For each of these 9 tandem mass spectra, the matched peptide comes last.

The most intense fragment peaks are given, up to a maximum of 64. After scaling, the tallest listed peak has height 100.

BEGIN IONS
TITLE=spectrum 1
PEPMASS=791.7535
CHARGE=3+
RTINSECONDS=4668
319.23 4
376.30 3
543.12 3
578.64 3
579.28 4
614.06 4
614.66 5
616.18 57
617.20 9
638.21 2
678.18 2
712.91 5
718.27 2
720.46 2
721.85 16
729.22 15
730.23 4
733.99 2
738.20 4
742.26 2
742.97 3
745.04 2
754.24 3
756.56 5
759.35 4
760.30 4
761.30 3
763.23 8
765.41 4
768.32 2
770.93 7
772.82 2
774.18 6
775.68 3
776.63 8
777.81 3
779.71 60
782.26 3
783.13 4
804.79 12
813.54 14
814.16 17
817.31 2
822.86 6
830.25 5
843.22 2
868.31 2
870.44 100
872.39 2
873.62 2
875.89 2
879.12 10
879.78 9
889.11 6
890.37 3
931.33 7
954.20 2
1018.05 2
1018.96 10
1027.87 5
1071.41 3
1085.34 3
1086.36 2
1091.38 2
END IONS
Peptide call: (tmt)-SMC(cam)APLPVAAQSTTLPSLSGR, probability 90%
Matched peaks:
b15-18^2: 870.44
y6: 616.18
b14-18^2 or b14-17^2: 814.16
b12^2: 721.85
y7: 729.22
b18-18^2: 1018.96
b15^2: 879.12
y6+i: 617.20
y9: 931.33
b14^2: 822.86
y8: 830.25
b18^2: 1027.87
y7+i: 730.23
b19^2: 1071.41
y15^2: 742.97
b8: 1085.34
b8+i: 1086.36

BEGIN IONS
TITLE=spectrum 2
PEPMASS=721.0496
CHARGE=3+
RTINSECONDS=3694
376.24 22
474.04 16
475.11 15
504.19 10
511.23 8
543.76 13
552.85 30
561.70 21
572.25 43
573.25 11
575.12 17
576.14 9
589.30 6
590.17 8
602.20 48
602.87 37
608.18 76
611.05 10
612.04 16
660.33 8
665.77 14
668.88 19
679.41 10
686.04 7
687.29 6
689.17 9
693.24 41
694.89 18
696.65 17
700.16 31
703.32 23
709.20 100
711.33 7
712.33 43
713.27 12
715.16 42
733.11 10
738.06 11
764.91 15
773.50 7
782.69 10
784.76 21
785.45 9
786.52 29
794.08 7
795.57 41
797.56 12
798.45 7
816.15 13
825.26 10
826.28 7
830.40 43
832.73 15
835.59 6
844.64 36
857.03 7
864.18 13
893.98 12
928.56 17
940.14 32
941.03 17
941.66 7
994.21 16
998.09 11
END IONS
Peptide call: (tmt)-LAGTPPPGTTVDSYTGEIR, probability 90%
Matched peaks:
b11-18^2: 602.20
b13^2: 712.33
b4: 572.25
precursor-18^3: 715.16
y15^2: 795.57
b15^2: 844.64
y8: 940.14
b10-18^2: 552.85
b10^2 or y10-18^2: 561.70
b12^2: 668.88
y8+i: 941.03
y5: 575.12
b18^2: 994.21
y4: 474.04
y6 or y14-18^2: 738.06
b4+i: 573.25
y7: 825.26
y5+i: 576.14
b9^2 or y9-18^2: 511.23
b14^2: 794.08

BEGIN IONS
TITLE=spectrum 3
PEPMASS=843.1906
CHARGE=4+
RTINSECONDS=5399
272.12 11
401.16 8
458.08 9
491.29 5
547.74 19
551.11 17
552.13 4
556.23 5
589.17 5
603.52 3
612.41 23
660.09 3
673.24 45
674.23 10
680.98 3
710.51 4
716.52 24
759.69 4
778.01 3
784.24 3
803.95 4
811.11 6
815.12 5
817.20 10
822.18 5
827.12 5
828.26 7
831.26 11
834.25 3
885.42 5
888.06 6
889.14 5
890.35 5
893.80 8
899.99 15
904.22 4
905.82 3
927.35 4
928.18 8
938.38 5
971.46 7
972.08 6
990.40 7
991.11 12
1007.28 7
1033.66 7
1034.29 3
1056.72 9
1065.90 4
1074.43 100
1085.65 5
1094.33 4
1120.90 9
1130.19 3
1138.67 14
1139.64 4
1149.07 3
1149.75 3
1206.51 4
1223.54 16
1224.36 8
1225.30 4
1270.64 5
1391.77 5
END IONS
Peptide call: (ac)-ASDK(tmt)PGPGLEPQPVALLAVGAGGGAGGGGAMGEPR, probability 99%
Matched peaks:
y25^2: 1074.43
b4: 673.24
b10^2: 612.41
b9^2: 547.74
b10 or y28^2: 1223.54
y26^2: 1138.67
y2: 272.12
y9: 831.26
b4+i: 674.23
b21^2: 1120.90
y4: 458.08
b19^2: 1056.72
y3: 401.16
b17^2: 971.46
y5: 589.17
b8^2: 491.29
b22^2: 1149.07

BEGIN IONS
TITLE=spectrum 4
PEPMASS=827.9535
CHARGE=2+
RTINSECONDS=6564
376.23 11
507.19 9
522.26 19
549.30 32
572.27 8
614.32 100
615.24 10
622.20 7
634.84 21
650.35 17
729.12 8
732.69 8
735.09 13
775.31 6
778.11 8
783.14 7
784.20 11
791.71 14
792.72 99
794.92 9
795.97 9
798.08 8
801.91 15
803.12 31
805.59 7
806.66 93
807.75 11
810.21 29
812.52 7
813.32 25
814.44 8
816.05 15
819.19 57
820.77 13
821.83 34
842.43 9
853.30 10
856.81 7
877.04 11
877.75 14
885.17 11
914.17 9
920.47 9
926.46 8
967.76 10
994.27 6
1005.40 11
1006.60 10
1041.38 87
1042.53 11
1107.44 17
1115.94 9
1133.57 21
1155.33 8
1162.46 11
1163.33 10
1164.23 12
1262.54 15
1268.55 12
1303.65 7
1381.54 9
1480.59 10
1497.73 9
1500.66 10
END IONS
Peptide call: (tmt)-YEQYLDNLLVR, probability 99%
Matched peaks:
y5: 614.32
b6: 1041.38
precursor-18^2: 819.19
b4: 813.32
y9: 1133.57
b2: 522.26
b3: 650.35
y10: 1262.54
b8: 1268.55
y8: 1005.40
b6+i: 1042.53
y5+i: 615.24
b10: 1480.59
b9: 1381.54
y7: 842.43
y6: 729.12
b4+i: 814.44
b5: 926.46
b7: 1155.33
a3: 622.20

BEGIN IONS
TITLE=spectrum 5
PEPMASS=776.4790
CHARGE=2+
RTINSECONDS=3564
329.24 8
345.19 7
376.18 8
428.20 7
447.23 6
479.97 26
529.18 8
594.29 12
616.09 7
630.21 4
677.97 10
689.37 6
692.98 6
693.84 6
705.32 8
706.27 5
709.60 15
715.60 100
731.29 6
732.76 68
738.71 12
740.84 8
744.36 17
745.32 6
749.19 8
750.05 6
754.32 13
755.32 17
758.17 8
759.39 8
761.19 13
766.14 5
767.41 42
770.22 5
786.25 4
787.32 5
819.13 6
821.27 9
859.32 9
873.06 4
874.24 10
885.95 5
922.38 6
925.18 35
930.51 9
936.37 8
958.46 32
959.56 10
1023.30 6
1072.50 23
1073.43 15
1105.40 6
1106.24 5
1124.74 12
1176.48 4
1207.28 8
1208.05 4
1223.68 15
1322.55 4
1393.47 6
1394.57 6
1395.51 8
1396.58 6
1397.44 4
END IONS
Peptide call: (tmt)-VVTTTGAVFAK(tmt), probability 99%
Matched peaks:
precursor-18^2: 767.41
b8: 958.46
y10: 1223.68
y3: 594.29
y9: 1124.74
b8+i: 959.56
b7: 859.32
y6: 821.27
a8: 930.51
b1: 329.24
b3: 529.18
y1: 376.18
b2: 428.20
y2: 447.23
b9: 1105.40
y7: 922.38
b5: 731.29
b9+i: 1106.24
b4: 630.21
b10: 1176.48

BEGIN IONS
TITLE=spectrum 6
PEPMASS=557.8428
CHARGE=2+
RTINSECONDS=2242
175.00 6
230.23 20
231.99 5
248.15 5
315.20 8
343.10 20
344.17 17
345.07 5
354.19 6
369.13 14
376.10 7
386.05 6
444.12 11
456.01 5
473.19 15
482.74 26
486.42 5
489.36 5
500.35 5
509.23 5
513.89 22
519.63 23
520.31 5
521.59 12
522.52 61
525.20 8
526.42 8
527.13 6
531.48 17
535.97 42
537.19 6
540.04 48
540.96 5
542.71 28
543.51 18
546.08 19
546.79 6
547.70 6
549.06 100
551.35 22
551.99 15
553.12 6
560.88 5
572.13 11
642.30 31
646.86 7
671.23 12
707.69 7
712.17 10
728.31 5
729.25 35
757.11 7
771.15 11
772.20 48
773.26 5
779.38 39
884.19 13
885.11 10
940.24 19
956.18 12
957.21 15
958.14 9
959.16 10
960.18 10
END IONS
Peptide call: (tmt)-LTVVSPNR, probability 99%
Matched peaks:
precursor-18^2: 549.06
y7: 772.20
b5: 729.25
b4: 642.30
b1: 343.10
b7: 940.24
y4: 473.19
y3-17: 369.13
y6: 671.23
y5: 572.13
b2: 444.12
a1: 315.20
b3-18: 525.20
y1: 175.00
y3: 386.05
y4-17: 456.01
y7+i: 773.26

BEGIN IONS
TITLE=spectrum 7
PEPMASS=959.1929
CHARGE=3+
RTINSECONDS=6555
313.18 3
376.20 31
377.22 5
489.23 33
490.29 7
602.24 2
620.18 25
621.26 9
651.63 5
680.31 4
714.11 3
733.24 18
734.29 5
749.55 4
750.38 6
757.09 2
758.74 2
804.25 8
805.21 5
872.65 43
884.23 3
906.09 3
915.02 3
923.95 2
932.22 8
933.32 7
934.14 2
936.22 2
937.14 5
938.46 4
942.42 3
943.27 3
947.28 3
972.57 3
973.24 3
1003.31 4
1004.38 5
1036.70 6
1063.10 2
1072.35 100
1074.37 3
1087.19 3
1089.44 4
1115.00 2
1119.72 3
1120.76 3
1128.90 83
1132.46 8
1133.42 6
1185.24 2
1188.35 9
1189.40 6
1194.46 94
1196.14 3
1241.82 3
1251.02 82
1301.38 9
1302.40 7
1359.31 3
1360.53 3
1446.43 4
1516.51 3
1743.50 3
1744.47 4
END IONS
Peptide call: (tmt)-TLQQMEEVLGSAQVEAQALMLK(tmt), probability 99%
Matched peaks:
b18^2 or b7-17: 1072.35
b20^2: 1194.46
b19^2: 1128.90
b21^2: 1251.02
b14^2: 872.65
y2: 489.23
y1: 376.20
y3: 620.18
y4: 733.24
y3+i: 621.26
b9: 1301.38
b8: 1188.35
y6: 932.22
y8: 1132.46
y5: 804.25
b9+i: 1302.40
y2+i: 490.29
y8+i: 1133.42
b8+i: 1189.40
y1+i: 377.22
y4+i: 734.29
y5+i: 805.21
y7: 1003.31
b7: 1089.44
b16^2: 972.57
b12: 1516.51
b11-18^2: 714.11
b14: 1743.50
y3-18: 602.24
b12^2: 758.74

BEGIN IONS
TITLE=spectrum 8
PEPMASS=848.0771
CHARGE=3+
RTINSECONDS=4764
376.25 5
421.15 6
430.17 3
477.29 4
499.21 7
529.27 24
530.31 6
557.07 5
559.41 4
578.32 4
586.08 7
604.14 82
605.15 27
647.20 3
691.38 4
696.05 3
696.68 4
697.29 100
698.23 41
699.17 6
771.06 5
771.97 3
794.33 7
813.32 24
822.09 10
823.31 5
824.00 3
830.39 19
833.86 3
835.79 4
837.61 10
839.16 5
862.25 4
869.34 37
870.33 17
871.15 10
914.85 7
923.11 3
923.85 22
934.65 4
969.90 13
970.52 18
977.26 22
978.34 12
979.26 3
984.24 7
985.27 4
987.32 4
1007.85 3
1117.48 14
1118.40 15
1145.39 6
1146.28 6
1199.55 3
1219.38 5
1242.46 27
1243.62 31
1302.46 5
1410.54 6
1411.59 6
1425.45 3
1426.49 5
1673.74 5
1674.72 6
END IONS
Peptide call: (tmt)-EAVPAPPPEPESQDPPAPSQDAS, probability 90%
Matched peaks:
b5: 697.29
y6: 604.14
b5+i: 698.23
y9: 869.34
y6+i: 605.15
b3: 529.27
y9+i: 870.33
b9: 1117.48
b17^2: 969.90
b14^2: 837.61
b6: 794.33
y6-18: 586.08
y10: 984.24
b3+i: 530.31
b14+i: 1674.72
b14: 1673.74
y10+i: 985.27
b2: 430.17
y12: 1199.55
y14: 1425.45

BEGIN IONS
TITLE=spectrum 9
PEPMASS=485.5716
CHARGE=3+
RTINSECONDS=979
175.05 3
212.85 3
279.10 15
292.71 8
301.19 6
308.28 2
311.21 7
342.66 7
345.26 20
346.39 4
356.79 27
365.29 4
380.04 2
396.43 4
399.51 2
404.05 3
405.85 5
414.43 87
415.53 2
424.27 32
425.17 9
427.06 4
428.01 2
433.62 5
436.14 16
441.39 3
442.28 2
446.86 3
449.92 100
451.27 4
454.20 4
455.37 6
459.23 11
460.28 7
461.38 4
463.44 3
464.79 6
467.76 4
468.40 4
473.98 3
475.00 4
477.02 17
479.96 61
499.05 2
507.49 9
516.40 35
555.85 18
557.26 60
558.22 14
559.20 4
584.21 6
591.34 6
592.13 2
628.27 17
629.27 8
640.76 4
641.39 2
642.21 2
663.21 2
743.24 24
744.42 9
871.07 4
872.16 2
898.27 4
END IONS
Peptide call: (tmt)-GHC(cam)QDAPDAVR, probability 99%
Matched peaks:
b6^2: 449.92
b5^2: 414.43
precursor-18^3: 479.96
y5: 557.26
y9^2: 516.40
b2: 424.27
b4^2: 356.79
y7: 743.24
y3: 345.26
b8^2: 555.85
y6: 628.27
y8^2: 436.14
y5^2: 279.10
y5+i: 558.22
b2+i: 425.17
y7+i: 744.42
b3^2: 292.71
y6+i: 629.27
b3: 584.21
b9^2: 591.34
b10^2: 640.76
b6: 898.27
y1: 175.05

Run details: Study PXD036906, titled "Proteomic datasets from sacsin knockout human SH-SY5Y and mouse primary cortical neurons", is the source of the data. Species sampled: Mus musculus. Peptides were produced with trypsin as the protease. Peptides were fragmented with CID. Fragment m/z values are accurate only to about 0.5.